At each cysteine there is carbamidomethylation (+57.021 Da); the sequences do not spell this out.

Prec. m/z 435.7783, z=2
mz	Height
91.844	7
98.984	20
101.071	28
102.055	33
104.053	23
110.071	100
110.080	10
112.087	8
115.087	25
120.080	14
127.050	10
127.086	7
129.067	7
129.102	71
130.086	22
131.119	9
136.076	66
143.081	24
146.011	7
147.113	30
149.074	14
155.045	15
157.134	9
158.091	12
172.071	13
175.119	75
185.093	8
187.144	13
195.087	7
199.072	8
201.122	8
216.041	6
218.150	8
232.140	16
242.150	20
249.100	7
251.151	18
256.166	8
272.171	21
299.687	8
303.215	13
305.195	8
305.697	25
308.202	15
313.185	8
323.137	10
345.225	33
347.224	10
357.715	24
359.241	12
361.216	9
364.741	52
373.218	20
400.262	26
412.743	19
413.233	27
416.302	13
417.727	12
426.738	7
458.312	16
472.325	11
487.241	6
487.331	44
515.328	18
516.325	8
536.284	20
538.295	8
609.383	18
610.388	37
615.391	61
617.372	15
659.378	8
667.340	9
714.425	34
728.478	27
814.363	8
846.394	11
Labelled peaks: 101.071 (imm Q), 112.087 (imm R-NH3), 115.087 (a2), 143.081 (b2), 158.091 (y1-NH3), 175.119 (y1), 256.166 (b3), 299.687 (y5-NH3++), 303.215 (y2), 308.202 (y5++), 313.185 (internal-ALQ), 364.741 (y6++), 400.262 (y7++), 416.302 (y3), 487.331 (y4), 615.391 (y5), 728.478 (y6)
Likeliest peptide: AALQALKR
Estimated probability: 0.99
Theoretical neutral mass: 869.5447 Da
Measured neutral mass: 869.542 Da
Residues the ladder does not order: none

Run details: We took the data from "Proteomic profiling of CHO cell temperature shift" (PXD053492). The sample was prepared from Cricetulus griseus. The sample: strain: CHO-K1 (monoclonal antibody producing); material: cells; medium: SFM-II; treatment: 37 °C (no shift). The protease here was trypsin. Mass spectrometer Orbitrap Eclipse, fragmentation HCD.